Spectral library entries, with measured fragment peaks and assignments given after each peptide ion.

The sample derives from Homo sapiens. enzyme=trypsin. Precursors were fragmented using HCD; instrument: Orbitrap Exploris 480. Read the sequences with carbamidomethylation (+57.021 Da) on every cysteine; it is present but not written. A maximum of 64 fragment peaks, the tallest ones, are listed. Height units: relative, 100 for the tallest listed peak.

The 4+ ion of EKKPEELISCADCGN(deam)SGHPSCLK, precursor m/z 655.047
```
Masse 129.102, Int. 52 (y1-H2O)
Masse 130.087, Int. 9 (y1-NH3)
Masse 133.043, Int. 21 (imm(C(cam)))
Masse 147.113, Int. 18 (y1)
Masse 183.113, Int. 19
Masse 199.180, Int. 9
Masse 200.139, Int. 11
Masse 204.079, Int. 7
Masse 213.032, Int. 7
Masse 220.075, Int. 8 (internal SC-CO)
Masse 227.103, Int. 10 (internal PE)
Masse 228.098, Int. 14
Masse 240.134, Int. 17 (b2-H2O)
Masse 248.070, Int. 28 (internal SC)
Masse 255.146, Int. 9
Masse 258.143, Int. 7 (b2)
Masse 319.106, Int. 9 (internal SCA)
Masse 347.102, Int. 14 (internal CAD)
Masse 356.145, Int. 13 (internal PEE)
Masse 368.233, Int. 7 (b3-H2O)
Masse 404.732, Int. 19
Masse 409.724, Int. 8
Masse 413.736, Int. 10
Masse 418.729, Int. 19 (b7-H2O++)
Masse 420.228, Int. 8 (y3)
Masse 434.135, Int. 9 (internal SCAD)
Masse 443.214, Int. 12 (y8++)
Masse 461.273, Int. 20
Masse 469.228, Int. 14 (internal PEEL)
Masse 470.290, Int. 10
Masse 475.269, Int. 9 (b8-H2O++)
Masse 500.730, Int. 7 (y9++)
Masse 507.258, Int. 9 (y4)
Masse 521.870, Int. 8 (y14+++)
Masse 529.239, Int. 17 (y10++)
Masse 580.805, Int. 8
Masse 597.320, Int. 8
Masse 604.312, Int. 100 (y5)
Masse 609.256, Int. 31 (y11++)
Masse 614.202, Int. 7
Masse 649.636, Int. 13
Masse 666.769, Int. 27 (y12++)
Masse 702.286, Int. 26 (y13++)
Masse 723.373, Int. 13 (b6-H2O)
Masse 729.224, Int. 9
Masse 741.378, Int. 13 (b6)
Masse 773.799, Int. 7
Masse 782.300, Int. 12 (y14++)
Masse 798.397, Int. 16 (y7)
Masse 804.878, Int. 8
Masse 825.818, Int. 31 (y15++)
Masse 836.449, Int. 24 (b7-H2O)
Masse 846.434, Int. 8
Masse 854.463, Int. 28 (b7)
Masse 869.397, Int. 9
Masse 885.425, Int. 27 (y8)
Masse 967.549, Int. 8 (b8)
Masse 1000.448, Int. 17 (y9)
Masse 1001.475, Int. 8
Masse 1047.328, Int. 10
Masse 1057.474, Int. 29 (y10)
Masse 1217.503, Int. 11 (y11)
Masse 1332.529, Int. 13 (y12)
Masse 1333.508, Int. 7
```
P(correct): 0.99